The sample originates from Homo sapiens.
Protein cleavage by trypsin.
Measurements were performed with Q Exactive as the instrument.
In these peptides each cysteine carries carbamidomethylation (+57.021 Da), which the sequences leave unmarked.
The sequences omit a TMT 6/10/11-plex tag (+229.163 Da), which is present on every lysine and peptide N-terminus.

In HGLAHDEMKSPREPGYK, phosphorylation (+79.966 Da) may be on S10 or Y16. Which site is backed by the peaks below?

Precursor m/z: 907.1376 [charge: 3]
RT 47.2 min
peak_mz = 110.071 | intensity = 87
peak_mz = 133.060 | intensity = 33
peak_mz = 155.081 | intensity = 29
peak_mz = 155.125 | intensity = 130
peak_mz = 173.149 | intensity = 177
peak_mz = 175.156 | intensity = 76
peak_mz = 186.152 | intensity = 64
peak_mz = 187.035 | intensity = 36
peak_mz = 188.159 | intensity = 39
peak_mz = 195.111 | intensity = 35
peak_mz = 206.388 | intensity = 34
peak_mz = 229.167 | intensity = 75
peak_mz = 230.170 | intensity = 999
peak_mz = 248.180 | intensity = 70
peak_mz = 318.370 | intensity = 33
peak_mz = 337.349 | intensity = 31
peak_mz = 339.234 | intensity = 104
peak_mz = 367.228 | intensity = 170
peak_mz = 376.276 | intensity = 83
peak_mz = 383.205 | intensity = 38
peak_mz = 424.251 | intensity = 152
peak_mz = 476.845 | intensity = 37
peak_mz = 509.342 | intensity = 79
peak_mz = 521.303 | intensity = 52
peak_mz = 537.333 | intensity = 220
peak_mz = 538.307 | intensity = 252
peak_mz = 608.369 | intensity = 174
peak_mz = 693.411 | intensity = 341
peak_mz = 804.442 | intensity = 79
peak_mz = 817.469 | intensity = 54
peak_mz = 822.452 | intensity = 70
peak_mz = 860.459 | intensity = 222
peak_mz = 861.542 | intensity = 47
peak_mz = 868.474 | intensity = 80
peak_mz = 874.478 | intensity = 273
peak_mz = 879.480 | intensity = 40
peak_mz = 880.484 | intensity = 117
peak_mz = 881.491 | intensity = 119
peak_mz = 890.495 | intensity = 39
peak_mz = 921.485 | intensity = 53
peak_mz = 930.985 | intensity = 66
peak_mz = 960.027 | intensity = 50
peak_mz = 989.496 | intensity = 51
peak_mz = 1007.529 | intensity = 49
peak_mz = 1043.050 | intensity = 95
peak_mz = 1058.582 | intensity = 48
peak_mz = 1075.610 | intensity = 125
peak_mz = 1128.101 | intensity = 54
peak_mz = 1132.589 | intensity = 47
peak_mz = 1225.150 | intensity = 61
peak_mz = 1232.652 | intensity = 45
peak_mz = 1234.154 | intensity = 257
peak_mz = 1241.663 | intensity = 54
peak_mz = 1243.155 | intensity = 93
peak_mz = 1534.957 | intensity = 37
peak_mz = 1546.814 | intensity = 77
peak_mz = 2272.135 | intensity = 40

y7^2 at 538.307, y4 at 693.411 and y7 at 1075.610: consistent with S10, not with Y16. The residue carrying it is S10: HGLAHDEMKS(+79.97)PREPGYK.

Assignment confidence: confident
Labelled peaks:
376.276	y1
693.411	y4
822.452	y5
1075.610	y7
538.307	y7^2
367.228	b1
424.251	b2
537.333	b3
608.369	b4
860.459	b6
989.496	b7
804.442	y5-18
1058.582	y7-17
881.491	y11-98^2
1007.529	y13-98^2
1043.050	y14-98^2
1128.101	y16-98^2
1546.814	b10-98
339.234	a1
509.342	a3
874.478	prec-98^3
155.081	PG internal
383.205	PRE internal
110.071	H immonium
230.170	whole tag